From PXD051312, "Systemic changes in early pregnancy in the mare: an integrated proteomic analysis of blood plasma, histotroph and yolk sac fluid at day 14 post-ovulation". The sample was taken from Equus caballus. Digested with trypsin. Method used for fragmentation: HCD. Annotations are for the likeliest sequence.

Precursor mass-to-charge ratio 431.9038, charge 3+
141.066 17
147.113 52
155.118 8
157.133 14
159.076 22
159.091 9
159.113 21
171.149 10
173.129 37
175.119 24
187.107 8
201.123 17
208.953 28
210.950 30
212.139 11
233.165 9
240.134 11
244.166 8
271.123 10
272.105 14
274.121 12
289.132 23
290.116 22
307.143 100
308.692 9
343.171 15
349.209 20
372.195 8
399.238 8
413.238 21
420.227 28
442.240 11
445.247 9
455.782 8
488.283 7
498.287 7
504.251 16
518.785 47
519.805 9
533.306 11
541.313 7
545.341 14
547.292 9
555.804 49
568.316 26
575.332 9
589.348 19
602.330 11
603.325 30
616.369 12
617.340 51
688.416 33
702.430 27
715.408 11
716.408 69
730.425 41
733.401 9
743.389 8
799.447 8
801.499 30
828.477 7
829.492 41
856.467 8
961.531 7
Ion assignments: {"y1+ +K": 147.113, "y2+ +C[Carbamidomethyl]": 307.143, "y3+ +I": 420.227, "y4+ +I": 533.306, "y6+ +EA": 733.401, "y7++ +R": 445.247, "y8++ +F": 518.785, "y9++ +V": 568.316, "b2+ +GT": 159.076, "y2-H2O+": 289.132, "y2-NH3+": 290.116, "b2-H2O+": 141.066, "b3-H2O+": 240.134, "b7-H2O+": 743.389, "b7-H2O++": 372.195, "b8-H2O+": 856.467}
Best candidate: GTVFREAIIC[Carbamidomethyl]K (prob. 0.99)
Chemical formula: C57H96N16O16S; Explained intensity: 31%; From protein: isocitrate dehydrogenase (NADP(+)) (IDH1, A0A9L0TM63); Residues: 332-342; Taxon: Equus caballus; Neutral mass: 1292.690 Da; Termini: one end was not made by the enzyme; Order not shown by the fragments: G1-T2, E6-A7